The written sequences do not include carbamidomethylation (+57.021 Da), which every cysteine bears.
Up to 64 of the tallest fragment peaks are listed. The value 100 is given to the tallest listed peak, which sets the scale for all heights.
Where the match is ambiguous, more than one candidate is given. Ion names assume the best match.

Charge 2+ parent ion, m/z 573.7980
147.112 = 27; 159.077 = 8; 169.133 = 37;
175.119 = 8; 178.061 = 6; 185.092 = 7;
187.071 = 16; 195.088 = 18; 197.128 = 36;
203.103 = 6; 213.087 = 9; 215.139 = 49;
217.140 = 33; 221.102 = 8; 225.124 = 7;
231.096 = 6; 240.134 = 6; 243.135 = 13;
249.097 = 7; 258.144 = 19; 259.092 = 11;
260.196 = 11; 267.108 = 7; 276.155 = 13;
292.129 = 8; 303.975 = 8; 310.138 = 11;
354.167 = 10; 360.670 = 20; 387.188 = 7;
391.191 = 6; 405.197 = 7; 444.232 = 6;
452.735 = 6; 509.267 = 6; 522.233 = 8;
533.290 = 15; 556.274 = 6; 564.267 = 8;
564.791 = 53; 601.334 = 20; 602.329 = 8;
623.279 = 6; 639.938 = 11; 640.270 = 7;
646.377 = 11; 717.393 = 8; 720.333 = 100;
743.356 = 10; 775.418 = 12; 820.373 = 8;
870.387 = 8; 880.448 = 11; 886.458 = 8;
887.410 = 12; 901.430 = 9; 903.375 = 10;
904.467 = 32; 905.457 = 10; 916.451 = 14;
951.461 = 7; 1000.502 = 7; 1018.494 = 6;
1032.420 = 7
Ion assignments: 147.112: y1+; 215.139: a2+; 225.124: b2-H2O+; 243.135: b2+; 258.144: y2-H2O+; 276.155: y2+; 354.167: b3-H2O+; 387.188: y3-H2O+; 405.197: y3+; 452.735: y7++; 509.267: y8++; 533.290: y4+; 564.791: p-H2O++; 646.377: y5+; 775.418: y6+; 886.458: y7-H2O+; 904.467: y7+; 1000.502: b8+
Sequences that fit:
#1 EIEEIKEEK 99%
Mods: none; Molecular formula: C49H83N11O20; Share of listed intensity explained: 34%; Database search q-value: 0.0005; Observed mass: 1145.581 Da

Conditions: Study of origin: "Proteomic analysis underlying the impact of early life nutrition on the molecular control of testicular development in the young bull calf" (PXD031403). The sample originates from Bos taurus. Experimental condition: material: testes parenchyma. Digested with trypsin. The mass spectrometer used was Q Exactive, with HCD as the fragmentation method.